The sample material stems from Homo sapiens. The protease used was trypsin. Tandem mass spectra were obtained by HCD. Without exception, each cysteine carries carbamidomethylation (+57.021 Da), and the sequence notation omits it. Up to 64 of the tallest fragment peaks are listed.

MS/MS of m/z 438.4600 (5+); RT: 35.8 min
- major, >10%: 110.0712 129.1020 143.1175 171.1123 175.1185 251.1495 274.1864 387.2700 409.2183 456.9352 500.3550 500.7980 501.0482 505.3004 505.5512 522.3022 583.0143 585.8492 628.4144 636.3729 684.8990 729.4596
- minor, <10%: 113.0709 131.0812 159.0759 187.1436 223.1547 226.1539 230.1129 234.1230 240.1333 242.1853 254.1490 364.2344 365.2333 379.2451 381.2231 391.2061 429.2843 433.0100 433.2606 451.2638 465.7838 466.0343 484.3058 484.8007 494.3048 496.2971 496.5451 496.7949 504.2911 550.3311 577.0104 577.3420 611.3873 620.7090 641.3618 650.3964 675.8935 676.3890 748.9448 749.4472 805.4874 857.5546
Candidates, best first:
  GIGTLHLKPTANQKTQLLVR, probability 0.90
Precursor mass error: -9.8 ppm
Share of listed intensity explained: 68%
Backbone bonds with an ion: 16 of 19
Protein match: Nuclear pore complex protein Nup50 (NUP50, Q9UKX7)
Protein positions: 377-396
Organism: Homo sapiens
Observed mass: 2187.264 Da
Peaks accounted for: imm. H (110.0712) | internal-GT-28 (131.0812) | a2 (143.1175) | internal-GT (159.0759) | b2 (171.1123) | y1 (175.1185) | internal-LH-28 (223.1547) | internal-KP (226.1539) | internal-TQ (230.1129) | internal-LK (242.1853) | internal-LH (251.1495) | y2 (274.1864) | internal-LHL (364.2344) | y6(2+) (365.2333) | internal-HLK (379.2451) | y3 (387.2700) | internal-GTLH (409.2183) | y7(2+) (429.2843) | y12(3+) (456.9352) | y8-18(2+) (484.3058) | y8-17(2+) (484.8007) | y4 (500.3550) | b10-18(2+) (500.7980) | y9(2+) (550.3311) | y10-17(2+) (577.3420) | y15(3+) (583.0143) | y10(2+) (585.8492) | y5-17 (611.3873) | y16(3+) (620.7090) | y5 (628.4144) | y11(2+) (636.3729) | y12-18(2+) (675.8935) | y12-17(2+) (676.3890) | y12(2+) (684.8990) | y6 (729.4596) | y13(2+) (748.9448) | y13(2+) 13C (749.4472) | y14(2+) (805.4874) | y7 (857.5546)